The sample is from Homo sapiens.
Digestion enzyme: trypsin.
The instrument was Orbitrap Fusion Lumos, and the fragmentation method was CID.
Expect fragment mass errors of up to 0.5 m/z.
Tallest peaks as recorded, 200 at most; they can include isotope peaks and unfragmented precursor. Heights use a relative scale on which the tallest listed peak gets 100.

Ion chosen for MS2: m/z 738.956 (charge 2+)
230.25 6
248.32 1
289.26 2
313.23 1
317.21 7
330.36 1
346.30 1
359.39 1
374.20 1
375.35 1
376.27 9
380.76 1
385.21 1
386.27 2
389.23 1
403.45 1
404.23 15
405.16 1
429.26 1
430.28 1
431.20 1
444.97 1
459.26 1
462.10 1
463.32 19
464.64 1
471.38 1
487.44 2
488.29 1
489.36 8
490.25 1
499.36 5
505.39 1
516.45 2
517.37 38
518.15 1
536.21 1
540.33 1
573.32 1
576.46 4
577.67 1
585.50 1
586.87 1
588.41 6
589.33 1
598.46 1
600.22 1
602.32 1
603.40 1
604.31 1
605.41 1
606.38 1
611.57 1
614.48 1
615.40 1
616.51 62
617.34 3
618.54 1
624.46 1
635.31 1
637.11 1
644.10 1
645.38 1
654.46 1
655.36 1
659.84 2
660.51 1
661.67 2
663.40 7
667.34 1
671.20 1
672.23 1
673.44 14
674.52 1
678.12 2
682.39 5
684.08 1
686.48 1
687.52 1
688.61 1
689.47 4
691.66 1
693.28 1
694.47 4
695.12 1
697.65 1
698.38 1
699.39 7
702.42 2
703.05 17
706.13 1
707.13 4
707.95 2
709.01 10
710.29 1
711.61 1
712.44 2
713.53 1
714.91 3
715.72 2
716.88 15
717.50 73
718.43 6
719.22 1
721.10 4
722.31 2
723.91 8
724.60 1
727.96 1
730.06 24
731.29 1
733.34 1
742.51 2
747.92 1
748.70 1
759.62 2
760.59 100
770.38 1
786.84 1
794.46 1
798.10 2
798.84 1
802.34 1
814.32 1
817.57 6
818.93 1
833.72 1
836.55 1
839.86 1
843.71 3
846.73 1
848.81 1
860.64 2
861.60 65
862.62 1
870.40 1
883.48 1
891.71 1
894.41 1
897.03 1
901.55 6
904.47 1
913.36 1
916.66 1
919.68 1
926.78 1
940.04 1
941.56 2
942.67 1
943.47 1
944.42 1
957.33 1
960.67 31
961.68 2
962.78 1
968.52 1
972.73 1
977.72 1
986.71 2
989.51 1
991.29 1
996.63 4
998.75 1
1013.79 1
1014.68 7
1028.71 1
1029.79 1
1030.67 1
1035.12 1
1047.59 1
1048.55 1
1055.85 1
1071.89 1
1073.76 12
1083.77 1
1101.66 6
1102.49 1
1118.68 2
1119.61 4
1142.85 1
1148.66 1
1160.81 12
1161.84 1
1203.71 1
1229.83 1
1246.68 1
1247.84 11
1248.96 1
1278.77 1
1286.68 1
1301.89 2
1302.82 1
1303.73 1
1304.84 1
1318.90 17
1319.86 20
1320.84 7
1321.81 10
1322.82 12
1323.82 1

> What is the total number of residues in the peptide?
Number of residues: 10.

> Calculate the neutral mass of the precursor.
First m/z − 1.00728, then × 2: 1475.897 Da.

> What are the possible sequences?
(tmt)-SSLVTPSISK(tmt)
Reliability: 99%
Runners-up: none

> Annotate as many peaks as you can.
317.21 b1 | 376.27 a2 or y1 | 386.27 b2-H2O | 404.23 b2 | 405.16 b2+i | 463.32 y2 | 489.36 a3 | 499.36 b3-H2O | 517.37 b3 | 576.46 y3 | 588.41 a4 | 616.51 b4 | 617.34 b4+i | 663.40 y4 | 689.47 a5 | 717.50 b5 | 718.43 b5+i | 730.06 precursor-H2O²⁺ | 742.51 y5-H2O | 760.59 y5 | 843.71 y6-H2O | 861.60 y6 | 862.62 y6+i | 901.55 b7 | 960.67 y7 | 961.68 y7+i | 996.63 b8-H2O | 1014.68 b8 | 1073.76 y8 | 1101.66 b9 | 1102.49 b9+i | 1160.81 y9 | 1161.84 y9+i

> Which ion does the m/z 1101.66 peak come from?
m/z 1101.66, ion b9, the first 9 residues (SSLVTPSIS), charge 1+.

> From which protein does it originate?
Zinc finger protein 318 (ZNF318, Q5VUA4), residues 1288 to 1297.